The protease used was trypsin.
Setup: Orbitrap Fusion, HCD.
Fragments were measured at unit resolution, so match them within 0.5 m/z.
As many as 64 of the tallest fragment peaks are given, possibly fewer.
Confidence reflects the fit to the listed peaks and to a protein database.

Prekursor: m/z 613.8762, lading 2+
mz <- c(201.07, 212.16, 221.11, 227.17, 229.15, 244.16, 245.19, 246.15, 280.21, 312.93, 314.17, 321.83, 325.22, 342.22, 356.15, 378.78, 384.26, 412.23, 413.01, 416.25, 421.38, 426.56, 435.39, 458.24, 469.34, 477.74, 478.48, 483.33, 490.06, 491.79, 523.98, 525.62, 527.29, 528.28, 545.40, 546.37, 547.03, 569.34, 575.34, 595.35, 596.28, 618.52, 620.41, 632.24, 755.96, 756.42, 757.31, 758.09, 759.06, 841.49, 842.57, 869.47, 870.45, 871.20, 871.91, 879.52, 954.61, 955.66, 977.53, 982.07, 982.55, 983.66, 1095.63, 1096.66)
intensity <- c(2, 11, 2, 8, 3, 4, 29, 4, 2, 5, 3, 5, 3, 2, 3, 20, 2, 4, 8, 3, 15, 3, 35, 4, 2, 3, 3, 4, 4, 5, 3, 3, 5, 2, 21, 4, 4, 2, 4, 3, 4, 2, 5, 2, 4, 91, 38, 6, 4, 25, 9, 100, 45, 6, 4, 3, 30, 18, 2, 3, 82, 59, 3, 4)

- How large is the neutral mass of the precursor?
  1225.738 Da, obtained as 2 × (m/z − 1.00728).

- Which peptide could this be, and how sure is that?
  RSTLSPNIIIL
Certainty: very strong, 99%

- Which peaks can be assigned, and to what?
  b2-NH3 or y2-H2O	227.17
b2	244.16
y2	245.19
b7++	378.78
b8++	435.39
b4	458.24
b5-H2O	527.29
b5	545.40
b5 iso1	546.37
b7	756.42
b7 iso1	757.31
a8	841.49
b8	869.47
b8 iso1	870.45
a9	954.61
b9	982.55
y9	983.66
b10	1095.63

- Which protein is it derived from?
  Hydrophobic seed protein domain-containing protein (C24_LOCUS18868, A0A5S9XUT2), residues 638 to 648 (other genes whose proteins hold it: 1).

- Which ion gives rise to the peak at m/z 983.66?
  The peak at m/z 983.66 is assigned to y9, which represents the last 9 residues (TLSPNIIIL), charge 1+.